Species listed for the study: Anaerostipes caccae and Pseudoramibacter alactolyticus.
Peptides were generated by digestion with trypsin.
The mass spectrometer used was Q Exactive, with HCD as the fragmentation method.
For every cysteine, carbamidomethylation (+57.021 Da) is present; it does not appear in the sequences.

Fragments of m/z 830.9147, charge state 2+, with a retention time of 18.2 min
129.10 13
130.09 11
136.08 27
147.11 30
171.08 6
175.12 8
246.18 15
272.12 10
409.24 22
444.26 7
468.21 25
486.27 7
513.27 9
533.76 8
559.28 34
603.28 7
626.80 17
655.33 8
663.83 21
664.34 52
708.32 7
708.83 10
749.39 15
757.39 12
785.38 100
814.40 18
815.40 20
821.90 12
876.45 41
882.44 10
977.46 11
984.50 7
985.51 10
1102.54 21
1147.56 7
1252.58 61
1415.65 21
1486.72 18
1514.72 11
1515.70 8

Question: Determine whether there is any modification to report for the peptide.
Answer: Negative.

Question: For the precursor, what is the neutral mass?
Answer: The calculation (m/z − 1.00728) × 2 returns 1659.815 Da.

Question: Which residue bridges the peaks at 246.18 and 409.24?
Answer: Gap 163.06: tyrosine (Y), residue mass 163.06.

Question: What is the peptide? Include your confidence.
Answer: VTSRDPEPPSADYVK
Match probability: 0.99

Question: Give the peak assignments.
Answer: 147.11 is y1+, 246.18 is y2+, 409.24 is y3+, 876.45 is y8+, 1102.54 is y10+, 444.26 is b4+, 559.28 is b5+, 785.38 is b7+, 882.44 is b8+, 533.76 is b10++, 1252.58 is b12+, 626.80 is b12++, 1415.65 is b13+, 708.32 is b13++, 1514.72 is b14+, 129.10 is y1-H2O+, 130.09 is y1-NH3+, 664.34 is y6-H2O+, 757.39 is a7+, 1486.72 is a14+, 821.90 is precursor-H2O++, 468.21 is internal-PPSAD, 136.08 is imm. Y, 708.83 is b13++ isotope

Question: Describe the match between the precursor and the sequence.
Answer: The theoretical m/z is 830.9125, which gives an error of +2.7 ppm.

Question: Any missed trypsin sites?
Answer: n = 1; after R4.

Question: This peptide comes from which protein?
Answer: Oxidoreductase, NAD-binding domain protein (ANACAC_02141, B0MFP2, Anaerostipes caccae), residues 151 to 165.